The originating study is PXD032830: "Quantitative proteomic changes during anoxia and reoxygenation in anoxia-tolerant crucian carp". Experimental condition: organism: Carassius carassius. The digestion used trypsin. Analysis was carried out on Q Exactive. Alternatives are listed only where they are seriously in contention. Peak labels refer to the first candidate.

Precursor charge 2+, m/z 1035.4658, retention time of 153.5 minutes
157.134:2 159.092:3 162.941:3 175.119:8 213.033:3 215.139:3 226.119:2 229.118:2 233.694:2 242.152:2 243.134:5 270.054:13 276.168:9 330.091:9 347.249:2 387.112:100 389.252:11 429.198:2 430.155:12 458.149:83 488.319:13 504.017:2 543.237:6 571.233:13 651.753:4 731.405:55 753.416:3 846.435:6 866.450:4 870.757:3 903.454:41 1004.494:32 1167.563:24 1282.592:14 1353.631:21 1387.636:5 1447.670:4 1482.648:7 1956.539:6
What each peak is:
- y1, 175.119
- y2, 276.168
- y3, 389.252
- y4, 488.319
- y7, 731.405
- immonium W, 159.092
Top candidate: C(+57.02)WGSVEADFEGTGGEVLTR
Assignment confidence: good, 90%
Modifications: carbamidomethylation on C1
Monoisotopic mass: 2068.9160 Da
Error: +0.5 ppm
Observed mass: 2068.917 Da
Order not shown by the fragments: C1-T12, G13-E15